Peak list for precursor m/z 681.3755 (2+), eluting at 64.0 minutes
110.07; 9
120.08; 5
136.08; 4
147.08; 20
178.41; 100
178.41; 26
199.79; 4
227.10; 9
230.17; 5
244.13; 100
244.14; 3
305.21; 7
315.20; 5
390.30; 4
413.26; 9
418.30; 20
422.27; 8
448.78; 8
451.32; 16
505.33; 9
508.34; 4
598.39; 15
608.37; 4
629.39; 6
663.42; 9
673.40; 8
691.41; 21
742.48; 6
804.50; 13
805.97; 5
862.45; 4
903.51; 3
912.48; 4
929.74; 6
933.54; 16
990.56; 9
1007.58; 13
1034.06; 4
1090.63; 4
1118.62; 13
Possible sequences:
1) (tmtpro)-ISWLEGQPQ (high, 99%)
Molecular formula: C56[13C]7H97N13[15N]2O18
Theoretical neutral mass: 1360.7312 Da
Precursor mass error: +3.9 ppm
Explained intensity: 49%
Bond coverage: 8 of 8
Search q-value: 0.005
Specificity: one end was not made by the enzyme
Peaks accounted for:
110.07; 9 ?
120.08; 5 ?
136.08; 4 ?
147.08; 20 y1
178.41; 100 ?
178.41; 26 ?
199.79; 4 ?
227.10; 9 y2-NH3
230.17; 5 ?
244.13; 100 y2
244.14; 3 ?
305.21; 7 cleaved tag
315.20; 5 ?
390.30; 4 a1
413.26; 9 ?
418.30; 20 b1
422.27; 8 ?
448.78; 8 ?
451.32; 16 ?
505.33; 9 b2
508.34; 4 ?
598.39; 15 ?
608.37; 4 ?
629.39; 6 ?
663.42; 9 a3
673.40; 8 b3-H2O
691.41; 21 b3
742.48; 6 ?
804.50; 13 b4
805.97; 5 ?
862.45; 4 ?
903.51; 3 ?
912.48; 4 ?
929.74; 6 ?
933.54; 16 b5
990.56; 9 b6
1007.58; 13 ?
1034.06; 4 ?
1090.63; 4 a7
1118.62; 13 b7

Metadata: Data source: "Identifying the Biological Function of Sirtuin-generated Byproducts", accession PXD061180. Source species: Homo sapiens. Sample conditions: strain: HCT116; material: cell lysate; extract: soluble fraction after 48-58 °C heat gradient; multiplexed treatments: water control, O-acetyl-ADP-ribose, ADP-ribose, nicotinamide, NAD, AMP (1 mM each). Proteolysis was carried out with trypsin. These are HCD spectra acquired on Orbitrap Fusion Lumos.